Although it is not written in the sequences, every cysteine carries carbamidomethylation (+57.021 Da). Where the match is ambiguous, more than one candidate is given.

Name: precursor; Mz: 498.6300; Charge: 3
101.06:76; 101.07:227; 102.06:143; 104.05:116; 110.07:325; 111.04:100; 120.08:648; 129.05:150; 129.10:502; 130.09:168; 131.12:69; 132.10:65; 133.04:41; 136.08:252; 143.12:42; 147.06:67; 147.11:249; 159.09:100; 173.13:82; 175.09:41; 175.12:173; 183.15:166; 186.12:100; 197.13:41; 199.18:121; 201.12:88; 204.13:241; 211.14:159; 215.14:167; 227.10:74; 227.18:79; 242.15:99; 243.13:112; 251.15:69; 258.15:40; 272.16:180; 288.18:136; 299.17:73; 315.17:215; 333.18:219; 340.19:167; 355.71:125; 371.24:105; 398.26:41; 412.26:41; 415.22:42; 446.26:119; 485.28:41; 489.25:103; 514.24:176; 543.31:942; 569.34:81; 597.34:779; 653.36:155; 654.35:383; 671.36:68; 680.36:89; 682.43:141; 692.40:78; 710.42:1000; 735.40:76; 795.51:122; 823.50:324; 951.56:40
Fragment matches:
147.11 y1+ +K
204.13 y2+ +G
333.18 y3+ +E
446.26 y4+ +L
543.31 y5+ +P
272.16 y5++
671.36 y6+ +Q
258.15 b2+ +TR
371.24 b3+ +L
186.12 b3++
597.34 b5+ +PE
299.17 b5++
710.42 b6+ +L
355.71 b6++
823.50 b7+ +L
412.26 b7++
951.56 b8+ +Q
129.10 y1-H2O+
130.09 y1-NH3+
315.17 y3-H2O+
653.36 y6-H2O+
654.35 y6-NH3+
692.40 b6-H2O+
569.34 a5+
183.15 int LP-CO
199.18 int LL-CO
211.14 int LP
215.14 int EL-CO
227.10 int PE
227.18 int LL
242.15 int LQ
243.13 int EL
340.19 int LPE
101.07 imm(Q)
102.06 imm(E)
Suggested sequence: TRLPELLQPLEGK
Estimated probability: 0.99
Mods: none | Explained intensity: 69% | Bonds covered: 10 of 12 | Protein: Maestro heat-like repeat-containing protein family member 2B (MROH2B, Q7Z745) | Protein positions: 551-563 | Observed mass: 1492.868 Da | Residues the ladder does not order: T1-R2, P4-E5

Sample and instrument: Source species: Homo sapiens. Conditions of this sample: material: ejaculated spermatozoa. Proteolytic enzyme: trypsin. The method of fragmentation was HCD.